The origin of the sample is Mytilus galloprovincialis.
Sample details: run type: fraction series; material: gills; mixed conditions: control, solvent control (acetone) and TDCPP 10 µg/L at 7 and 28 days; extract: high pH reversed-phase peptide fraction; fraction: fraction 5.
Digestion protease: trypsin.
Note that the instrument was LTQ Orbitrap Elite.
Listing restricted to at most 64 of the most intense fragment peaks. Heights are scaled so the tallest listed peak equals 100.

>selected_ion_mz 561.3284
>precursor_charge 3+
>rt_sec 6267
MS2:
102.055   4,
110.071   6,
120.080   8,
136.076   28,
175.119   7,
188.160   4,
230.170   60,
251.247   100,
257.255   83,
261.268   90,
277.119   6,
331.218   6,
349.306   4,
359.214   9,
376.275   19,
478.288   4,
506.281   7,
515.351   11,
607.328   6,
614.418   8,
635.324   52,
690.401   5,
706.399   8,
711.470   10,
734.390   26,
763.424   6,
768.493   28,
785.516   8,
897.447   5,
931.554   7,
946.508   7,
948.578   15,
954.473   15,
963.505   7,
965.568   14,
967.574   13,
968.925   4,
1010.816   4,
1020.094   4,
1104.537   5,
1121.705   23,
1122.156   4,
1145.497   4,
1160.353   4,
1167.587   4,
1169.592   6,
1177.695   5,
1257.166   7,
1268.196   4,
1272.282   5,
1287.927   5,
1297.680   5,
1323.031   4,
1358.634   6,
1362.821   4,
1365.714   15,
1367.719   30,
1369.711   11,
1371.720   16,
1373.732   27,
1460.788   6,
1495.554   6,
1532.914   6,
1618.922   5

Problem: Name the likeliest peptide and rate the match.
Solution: {"(+229.16)-EFEVYGPVRK(+229.16)": 0.99}

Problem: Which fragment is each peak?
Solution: imm(E) at 102.06, imm(F) at 120.08, imm(Y) at 136.08, intact tag at 230.17, a1 at 331.22, b1 at 359.21, y1 at 376.28, a2 at 478.29, b2 at 506.28, y2-NH3 at 515.35, a3 at 607.33, y3-NH3 at 614.42, b3 at 635.32, a4 at 706.40, y4-NH3 at 711.47, b4 at 734.39, y5-NH3 at 768.49, y5 at 785.52, b5 at 897.45, y6-NH3 at 931.55, y6 at 948.58, b6 at 954.47

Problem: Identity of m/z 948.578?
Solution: The ion y6 gives the peak at m/z 948.578; it corresponds to the last 6 residues (YGPVRK), charge 1+.